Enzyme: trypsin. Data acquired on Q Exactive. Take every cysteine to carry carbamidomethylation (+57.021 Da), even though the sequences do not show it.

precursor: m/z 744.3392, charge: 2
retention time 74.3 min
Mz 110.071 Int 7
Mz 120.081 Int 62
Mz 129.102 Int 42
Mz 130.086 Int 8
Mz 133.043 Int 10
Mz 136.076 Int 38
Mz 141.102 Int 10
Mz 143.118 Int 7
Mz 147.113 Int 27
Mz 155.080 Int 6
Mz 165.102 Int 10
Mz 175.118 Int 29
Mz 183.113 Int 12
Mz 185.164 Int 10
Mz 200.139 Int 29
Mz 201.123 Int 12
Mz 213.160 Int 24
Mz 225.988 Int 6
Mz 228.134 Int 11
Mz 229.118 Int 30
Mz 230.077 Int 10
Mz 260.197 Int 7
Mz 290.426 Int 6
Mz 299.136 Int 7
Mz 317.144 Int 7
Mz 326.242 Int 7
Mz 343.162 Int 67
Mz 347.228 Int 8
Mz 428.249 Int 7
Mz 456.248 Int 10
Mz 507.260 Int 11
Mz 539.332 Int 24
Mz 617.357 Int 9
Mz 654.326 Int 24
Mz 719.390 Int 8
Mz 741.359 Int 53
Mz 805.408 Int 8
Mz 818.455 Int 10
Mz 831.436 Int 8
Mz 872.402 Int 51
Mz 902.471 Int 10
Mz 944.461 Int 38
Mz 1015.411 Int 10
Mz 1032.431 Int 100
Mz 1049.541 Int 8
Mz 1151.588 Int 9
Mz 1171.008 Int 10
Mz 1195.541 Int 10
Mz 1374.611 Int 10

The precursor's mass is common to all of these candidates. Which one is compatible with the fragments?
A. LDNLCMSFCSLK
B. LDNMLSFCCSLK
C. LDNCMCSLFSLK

A; LDNLCMSFCSLK.

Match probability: 0.99
Ions assigned:
147.11,y1
260.20,y2
347.23,y3
507.26,y4
654.33,y5
741.36,y6
872.40,y7
1032.43,y8
229.12,b2
343.16,b3
456.25,b4
129.10,y1-H2O
130.09,y1-NH3
1015.41,y8-NH3
201.12,a2
428.25,a4
200.14,internal NL-CO
228.13,internal NL
230.08,internal DN
120.08,immonium F
133.04,immonium C(cam)